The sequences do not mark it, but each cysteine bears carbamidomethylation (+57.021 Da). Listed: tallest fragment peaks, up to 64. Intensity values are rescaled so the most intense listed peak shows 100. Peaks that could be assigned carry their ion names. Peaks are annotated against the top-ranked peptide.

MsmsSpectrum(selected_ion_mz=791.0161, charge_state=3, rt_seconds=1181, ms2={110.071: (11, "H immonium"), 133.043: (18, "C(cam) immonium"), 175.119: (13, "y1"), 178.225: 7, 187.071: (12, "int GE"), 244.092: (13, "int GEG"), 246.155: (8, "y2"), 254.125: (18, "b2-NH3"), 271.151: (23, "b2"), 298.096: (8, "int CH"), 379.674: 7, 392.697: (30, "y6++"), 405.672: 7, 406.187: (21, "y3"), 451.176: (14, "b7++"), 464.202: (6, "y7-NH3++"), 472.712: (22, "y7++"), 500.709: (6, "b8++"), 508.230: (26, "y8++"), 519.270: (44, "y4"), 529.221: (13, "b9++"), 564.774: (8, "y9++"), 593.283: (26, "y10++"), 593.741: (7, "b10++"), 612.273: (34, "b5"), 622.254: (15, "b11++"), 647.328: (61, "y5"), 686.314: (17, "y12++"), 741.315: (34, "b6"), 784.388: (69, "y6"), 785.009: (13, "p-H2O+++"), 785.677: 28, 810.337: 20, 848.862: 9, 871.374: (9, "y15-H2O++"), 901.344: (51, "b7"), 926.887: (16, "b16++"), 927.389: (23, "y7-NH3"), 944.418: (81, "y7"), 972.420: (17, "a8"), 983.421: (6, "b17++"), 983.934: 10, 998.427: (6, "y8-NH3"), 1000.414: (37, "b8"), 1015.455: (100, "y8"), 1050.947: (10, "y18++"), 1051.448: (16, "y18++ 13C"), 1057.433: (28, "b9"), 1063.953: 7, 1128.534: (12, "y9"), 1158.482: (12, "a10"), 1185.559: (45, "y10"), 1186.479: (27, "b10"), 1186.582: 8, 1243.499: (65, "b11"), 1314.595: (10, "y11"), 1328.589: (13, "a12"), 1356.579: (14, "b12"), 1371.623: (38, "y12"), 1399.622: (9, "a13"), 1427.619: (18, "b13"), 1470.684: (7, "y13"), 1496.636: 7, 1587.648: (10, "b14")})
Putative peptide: NRPEDECVGEGLACHQLCAR
Estimated confidence: 0.99
Other possibilities: nothing close
PTMs: only the fixed ones
Monoisotopic mass: 2370.0263 Da
Precursor mass error: +0.1 ppm
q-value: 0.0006
Protein match: Receptor tyrosine-protein kinase erbB-2 (ERBB2, P04626)
Species: Homo sapiens
Order not fixed by the main ion series: N1-R2, P3-D5

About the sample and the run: Taxonomy: Homo sapiens. The study maps site-specific N-glycosylation of the ErbB2 receptor in gastric cancer cells and asks how ST6Gal1-mediated alpha2,6-sialylation affects trastuzumab sensitivity. ErbB2 was immunoprecipitated from NCI-N87 wild-type and three CRISPR ST6GAL1 knockout clones (two biological replicates), gel-purified and analysed by glycoproteomics. Recorded for this sample: material: ErbB2 immunoprecipitate, gel band. The proteins had been digested by trypsin. Instrument = Orbitrap Fusion; fragmentation = HCD.